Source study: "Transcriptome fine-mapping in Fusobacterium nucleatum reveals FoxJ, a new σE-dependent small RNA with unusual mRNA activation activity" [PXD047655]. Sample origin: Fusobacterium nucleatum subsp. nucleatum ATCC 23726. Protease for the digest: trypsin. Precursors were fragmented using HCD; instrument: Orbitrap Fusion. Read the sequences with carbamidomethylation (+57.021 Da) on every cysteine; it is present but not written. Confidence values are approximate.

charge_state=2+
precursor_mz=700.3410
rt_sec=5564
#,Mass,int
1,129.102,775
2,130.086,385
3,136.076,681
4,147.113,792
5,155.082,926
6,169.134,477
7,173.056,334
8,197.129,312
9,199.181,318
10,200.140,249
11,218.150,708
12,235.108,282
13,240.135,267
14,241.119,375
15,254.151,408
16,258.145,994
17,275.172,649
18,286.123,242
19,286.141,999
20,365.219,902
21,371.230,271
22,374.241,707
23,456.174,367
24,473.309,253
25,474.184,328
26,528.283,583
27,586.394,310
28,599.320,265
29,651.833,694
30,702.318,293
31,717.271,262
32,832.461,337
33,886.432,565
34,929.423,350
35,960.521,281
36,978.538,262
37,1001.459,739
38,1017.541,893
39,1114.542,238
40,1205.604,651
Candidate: N[+0.9840]GLLDGETAYFAK [confident, 98%]
Calculated mass: 1398.6667 Da; Precursor error: +0.5 ppm; Protein's organism: Fusobacterium nucleatum; Precursor neutral mass: 1398.667 Da
Explained peaks: b(3) = 286.141 | a(3) = 258.145 | y(3) = 365.219 | y(1) = 147.113 | y(1)-H2O = 129.102 | y(9) = 1001.459 | y(2) = 218.150 | imm Y = 136.076 | y(4) = 528.283 | y(8) = 886.432 | y(1)-NH3 = 130.086 | b(2) = 173.056 | internal-AY = 235.108 | y(5) = 599.320 | y(2)-H2O = 200.140 | y(10) = 1114.542